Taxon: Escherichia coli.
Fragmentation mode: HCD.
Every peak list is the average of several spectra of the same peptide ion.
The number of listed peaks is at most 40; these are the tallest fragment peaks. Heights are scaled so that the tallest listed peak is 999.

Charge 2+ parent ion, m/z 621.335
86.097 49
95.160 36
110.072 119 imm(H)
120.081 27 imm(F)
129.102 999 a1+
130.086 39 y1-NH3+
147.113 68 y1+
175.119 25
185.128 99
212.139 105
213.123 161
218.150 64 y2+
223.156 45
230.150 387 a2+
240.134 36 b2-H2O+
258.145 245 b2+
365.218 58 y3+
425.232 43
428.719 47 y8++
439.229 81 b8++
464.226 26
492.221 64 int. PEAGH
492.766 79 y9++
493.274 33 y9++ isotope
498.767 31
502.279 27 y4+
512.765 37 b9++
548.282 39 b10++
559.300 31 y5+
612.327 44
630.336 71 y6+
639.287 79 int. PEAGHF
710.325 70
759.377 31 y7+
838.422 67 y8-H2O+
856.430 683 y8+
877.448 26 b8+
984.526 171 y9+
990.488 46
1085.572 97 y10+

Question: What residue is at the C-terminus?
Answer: K, that is, lysine.

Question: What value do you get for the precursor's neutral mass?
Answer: Multiplying (m/z − 1.00728) by 2 gives a neutral mass of 1240.655 Da.

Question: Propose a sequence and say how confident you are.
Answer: {"[+57.0215]-VTKPEAGHFAK": "99%"}

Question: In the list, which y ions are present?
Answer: y1, y2, y3, y4, y5, y6, y7, y8, y9 and y10.

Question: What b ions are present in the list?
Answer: b2, b8, b9 and b10.

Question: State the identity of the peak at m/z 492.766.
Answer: mz=492.766; ion=y9++; description=the last 9 residues (KPEAGHFAK), charge 2+